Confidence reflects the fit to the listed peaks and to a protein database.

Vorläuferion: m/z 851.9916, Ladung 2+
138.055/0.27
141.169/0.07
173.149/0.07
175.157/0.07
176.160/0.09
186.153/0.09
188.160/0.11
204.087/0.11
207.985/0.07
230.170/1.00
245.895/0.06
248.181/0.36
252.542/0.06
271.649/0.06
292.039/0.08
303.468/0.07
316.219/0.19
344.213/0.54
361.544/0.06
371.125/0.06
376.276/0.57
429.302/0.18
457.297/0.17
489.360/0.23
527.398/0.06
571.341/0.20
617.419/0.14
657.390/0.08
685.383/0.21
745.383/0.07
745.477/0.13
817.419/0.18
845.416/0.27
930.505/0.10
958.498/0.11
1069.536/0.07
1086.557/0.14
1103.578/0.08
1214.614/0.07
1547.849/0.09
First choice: [+229.1629]-NLNNC[+57.0215]LQQLK[+229.1629] - very strong, 99%
Formula: C67[13C]8H129N19[15N]2O21S; Theoretical neutral mass: 1701.9602 Da; Intensity explained: 69%; Bond coverage: 9 of 9; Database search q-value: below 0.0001; Species: Mus musculus
Matched peaks: cleaved tag 230.170, a1 316.219, b1 344.213, y1 376.276, a2 429.302, b2 457.297, y2 489.360, b3 571.341, y3 617.419, a4 657.390, b4 685.383, y4 745.477, a5 817.419, b5 845.416, a6 930.505, b6 958.498, b7-NH3 1069.536, b7 1086.557, b8 1214.614

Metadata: The biological material was derived from Mus musculus. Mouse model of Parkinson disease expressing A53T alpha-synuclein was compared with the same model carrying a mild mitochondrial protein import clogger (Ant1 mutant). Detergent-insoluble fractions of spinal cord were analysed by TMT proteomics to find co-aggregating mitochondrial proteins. Sample conditions: material: spinal cord, Triton X-100 insoluble fraction; extract: 0.5% Triton X-100 insoluble fraction. Enzyme: trypsin. Measurements were performed with Orbitrap Fusion Lumos as the instrument.